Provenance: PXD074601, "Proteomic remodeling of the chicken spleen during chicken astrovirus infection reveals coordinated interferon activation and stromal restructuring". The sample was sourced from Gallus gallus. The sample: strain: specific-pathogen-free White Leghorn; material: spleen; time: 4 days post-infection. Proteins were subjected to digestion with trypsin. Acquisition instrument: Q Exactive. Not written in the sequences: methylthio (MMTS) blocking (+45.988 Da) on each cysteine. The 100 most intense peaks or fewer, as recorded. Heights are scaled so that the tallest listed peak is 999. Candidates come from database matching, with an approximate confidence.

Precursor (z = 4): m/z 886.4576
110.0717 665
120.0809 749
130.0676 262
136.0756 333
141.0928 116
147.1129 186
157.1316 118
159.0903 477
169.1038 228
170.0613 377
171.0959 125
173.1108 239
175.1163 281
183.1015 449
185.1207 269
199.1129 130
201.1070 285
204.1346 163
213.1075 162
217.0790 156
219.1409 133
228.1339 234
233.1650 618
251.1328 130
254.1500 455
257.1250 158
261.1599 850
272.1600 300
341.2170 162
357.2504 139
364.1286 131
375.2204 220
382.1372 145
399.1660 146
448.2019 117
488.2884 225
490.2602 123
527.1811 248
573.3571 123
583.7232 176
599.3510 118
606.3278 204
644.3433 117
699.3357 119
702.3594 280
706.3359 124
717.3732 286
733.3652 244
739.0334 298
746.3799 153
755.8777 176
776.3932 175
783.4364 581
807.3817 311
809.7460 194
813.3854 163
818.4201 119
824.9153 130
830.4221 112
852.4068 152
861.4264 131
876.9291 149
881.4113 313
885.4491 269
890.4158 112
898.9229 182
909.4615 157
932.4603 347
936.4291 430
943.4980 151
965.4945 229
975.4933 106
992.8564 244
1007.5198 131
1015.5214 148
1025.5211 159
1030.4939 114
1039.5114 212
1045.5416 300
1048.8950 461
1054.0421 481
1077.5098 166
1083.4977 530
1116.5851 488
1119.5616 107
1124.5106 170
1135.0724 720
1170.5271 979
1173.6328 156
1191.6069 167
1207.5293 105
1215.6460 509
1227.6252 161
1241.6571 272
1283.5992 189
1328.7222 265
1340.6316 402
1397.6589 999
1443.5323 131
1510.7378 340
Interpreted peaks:
175.1163 y1
717.3732 y7
818.4201 y8
932.4603 y9
1045.5416 y10
1116.5851 y11
1215.6460 y12
1328.7222 y13
992.8564 y28+++
1048.8950 y30+++
1119.5616 y32+++
399.1660 b3
898.9229 b16++
1039.5114 b19++
739.0334 b20+++
809.7460 b22+++
890.4158 b16-NH3++
1030.4939 b19-H2O++
110.0717 immonium H
120.0809 immonium F
159.0903 immonium W
ID: WPDPAPVAAHVHQDFQPALHLVALNTPLSGGMR
How sure: 90%
Chemical formula: C161H244N46O43S
Calculated mass: 3541.8041 Da
Precursor error: -0.8 ppm
Matched intensity: 25%
Cleavages seen: 13 of 32
Neutral mass: 3541.801 Da
Stretches of unproven order: P2-D3, P4-A5, P6-Q16, P17-L19, P27-M32
Likely interfering peptide: LFIGGLSFETTDDSLR (2+), giving b2 261.1599, b5 488.2884, y4 490.2602, y6 706.3359, y7 807.3817, y8 936.4291, y9 1083.4977, y10 1170.5271, y11 1283.5992, y12 1340.6316, y13 1397.6589, y14 1510.7378